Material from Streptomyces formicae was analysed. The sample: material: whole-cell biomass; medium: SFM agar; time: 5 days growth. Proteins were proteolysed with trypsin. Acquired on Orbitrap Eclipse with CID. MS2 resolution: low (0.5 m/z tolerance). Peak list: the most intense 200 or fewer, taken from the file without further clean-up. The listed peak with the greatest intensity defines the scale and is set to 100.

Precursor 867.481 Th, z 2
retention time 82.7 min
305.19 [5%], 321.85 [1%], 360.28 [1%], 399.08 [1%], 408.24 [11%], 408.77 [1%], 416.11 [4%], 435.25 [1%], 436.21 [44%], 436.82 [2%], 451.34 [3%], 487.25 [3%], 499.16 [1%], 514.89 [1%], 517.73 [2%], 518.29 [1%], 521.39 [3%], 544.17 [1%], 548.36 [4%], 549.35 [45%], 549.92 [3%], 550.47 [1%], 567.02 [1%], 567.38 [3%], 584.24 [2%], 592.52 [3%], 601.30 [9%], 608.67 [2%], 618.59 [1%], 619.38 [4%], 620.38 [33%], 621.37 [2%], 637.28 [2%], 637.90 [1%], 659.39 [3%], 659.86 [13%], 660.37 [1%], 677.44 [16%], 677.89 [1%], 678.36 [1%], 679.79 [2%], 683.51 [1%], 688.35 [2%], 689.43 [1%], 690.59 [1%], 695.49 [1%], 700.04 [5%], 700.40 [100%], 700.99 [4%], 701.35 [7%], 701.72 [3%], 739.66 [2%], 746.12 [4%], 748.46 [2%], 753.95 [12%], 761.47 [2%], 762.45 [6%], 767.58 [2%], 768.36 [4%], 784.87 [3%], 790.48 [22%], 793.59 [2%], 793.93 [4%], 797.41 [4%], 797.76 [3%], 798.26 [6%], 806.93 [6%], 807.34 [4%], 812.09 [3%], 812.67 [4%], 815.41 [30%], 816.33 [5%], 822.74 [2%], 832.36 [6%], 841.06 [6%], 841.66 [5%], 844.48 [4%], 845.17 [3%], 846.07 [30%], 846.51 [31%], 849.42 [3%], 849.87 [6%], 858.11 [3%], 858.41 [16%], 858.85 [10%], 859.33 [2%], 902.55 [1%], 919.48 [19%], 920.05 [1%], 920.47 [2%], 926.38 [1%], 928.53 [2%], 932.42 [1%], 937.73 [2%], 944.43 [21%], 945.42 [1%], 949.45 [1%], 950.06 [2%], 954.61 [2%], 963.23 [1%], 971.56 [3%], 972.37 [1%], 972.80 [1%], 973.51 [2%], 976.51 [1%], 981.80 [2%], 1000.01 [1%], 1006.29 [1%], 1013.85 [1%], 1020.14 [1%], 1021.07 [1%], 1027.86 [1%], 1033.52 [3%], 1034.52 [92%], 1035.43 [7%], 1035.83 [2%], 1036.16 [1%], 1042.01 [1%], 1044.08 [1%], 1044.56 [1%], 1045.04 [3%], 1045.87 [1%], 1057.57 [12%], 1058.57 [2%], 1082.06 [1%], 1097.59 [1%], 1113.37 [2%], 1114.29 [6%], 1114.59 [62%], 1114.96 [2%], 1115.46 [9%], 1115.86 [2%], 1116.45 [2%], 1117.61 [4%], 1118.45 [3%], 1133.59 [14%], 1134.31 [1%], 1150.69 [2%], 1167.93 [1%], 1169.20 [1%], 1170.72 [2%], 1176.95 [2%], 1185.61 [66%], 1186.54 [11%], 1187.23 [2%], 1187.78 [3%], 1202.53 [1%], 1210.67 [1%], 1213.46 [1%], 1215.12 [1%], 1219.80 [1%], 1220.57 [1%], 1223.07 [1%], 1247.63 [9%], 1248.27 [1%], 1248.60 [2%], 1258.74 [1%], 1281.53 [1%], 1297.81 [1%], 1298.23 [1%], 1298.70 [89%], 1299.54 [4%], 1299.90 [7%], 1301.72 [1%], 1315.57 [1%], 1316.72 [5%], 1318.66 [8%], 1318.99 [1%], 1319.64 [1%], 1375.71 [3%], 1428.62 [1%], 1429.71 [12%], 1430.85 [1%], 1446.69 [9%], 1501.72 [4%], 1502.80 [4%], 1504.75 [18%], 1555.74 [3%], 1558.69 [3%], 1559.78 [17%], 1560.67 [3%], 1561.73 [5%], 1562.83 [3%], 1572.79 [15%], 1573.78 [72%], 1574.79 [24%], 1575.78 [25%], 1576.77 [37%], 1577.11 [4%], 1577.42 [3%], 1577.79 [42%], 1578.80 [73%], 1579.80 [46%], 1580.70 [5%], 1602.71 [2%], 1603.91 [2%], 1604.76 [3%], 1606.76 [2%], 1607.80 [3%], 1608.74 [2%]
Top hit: [TMTpro]-MLAGLEDVNAGAIR (99%)
Modifications: a TMTpro tag on the N-terminus
Formula: C68[13C]7H129N19[15N]2O23S
Monoisotopic mass: 1732.9466 Da
Explained intensity: 51%
Cleavages seen: 13 of 13
Organism: Streptomyces formicae
Observed mass: 1732.947 Da
Stretches of unproven order: none
Fragment ions: 700.40 y7, 1034.52 b7, 1298.70 y13, 1185.61 y12, 1114.59 y11, 549.35 b2, 436.21 b1, 620.38 b3, 815.41 y8, 790.48 b5, 944.43 y9, 919.48 b6, 1559.78 b13, 858.41 precursor-H2O^2+, 677.44 b4, 1133.59 b8, 1429.71 b12-NH3, 1057.57 y10, 408.24 a1, 1186.54 y12 isotope, 601.30 y6, 1446.69 b12, 1247.63 b9, 1318.66 b10, 1035.43 b7 isotope, 762.45 a5, 816.33 y8 isotope, 1299.54 y13 isotope, 797.41 y8-H2O, 487.25 y5, 1375.71 b11, 521.39 a2, 1560.67 b13 isotope, 659.39 b4-H2O, 1058.57 y10 isotope, 621.37 b3 isotope, 945.42 y9 isotope, 1430.85 b12-NH3 isotope